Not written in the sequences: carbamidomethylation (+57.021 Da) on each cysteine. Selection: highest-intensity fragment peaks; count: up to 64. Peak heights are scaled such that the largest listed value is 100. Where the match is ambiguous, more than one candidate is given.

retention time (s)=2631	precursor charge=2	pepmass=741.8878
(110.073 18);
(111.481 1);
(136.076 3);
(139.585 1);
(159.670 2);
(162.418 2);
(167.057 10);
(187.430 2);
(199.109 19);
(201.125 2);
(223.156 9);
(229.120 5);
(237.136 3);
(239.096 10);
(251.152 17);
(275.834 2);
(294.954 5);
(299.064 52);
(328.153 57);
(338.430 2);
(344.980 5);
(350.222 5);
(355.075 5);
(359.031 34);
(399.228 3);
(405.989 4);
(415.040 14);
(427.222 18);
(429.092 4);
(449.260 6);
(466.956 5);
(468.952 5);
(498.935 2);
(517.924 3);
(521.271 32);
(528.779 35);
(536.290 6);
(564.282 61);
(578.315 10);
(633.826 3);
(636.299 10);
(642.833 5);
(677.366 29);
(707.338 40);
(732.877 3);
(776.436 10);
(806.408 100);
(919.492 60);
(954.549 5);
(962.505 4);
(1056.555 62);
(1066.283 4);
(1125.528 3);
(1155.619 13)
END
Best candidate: [Acetyl]-GVEVHIVADATSSR
Est. probability: 0.99
PTMs: acetylation on the N-terminus
Calculated mass: 1481.7474 Da
Error: +9.2 ppm
Explained intensity: 77%
Protein's organism: Homo sapiens
Order taken from the database: G1-V2, A10-R14
Matched peaks:
  110.073 imm(H)
  199.109 b2
  201.125 internal VE-CO
  223.156 internal HI-CO
  229.120 internal VE
  237.136 internal VH
  251.152 internal HI
  328.153 b3
  350.222 internal VHI
  399.228 a4
  427.222 b4
  521.271 y5
  528.779 y10++
  536.290 a5
  564.282 b5
  578.315 y11++
  633.826 y12-H2O++
  636.299 y6
  642.833 y12++
  677.366 b6
  707.338 y7
  732.877 p-H2O++
  776.436 b7
  806.408 y8
  919.492 y9
  962.505 b9
  1056.555 y10
  1155.619 y11

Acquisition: Sample organism: Homo sapiens. Proteins were cut into peptides with trypsin. Precursors were fragmented using HCD.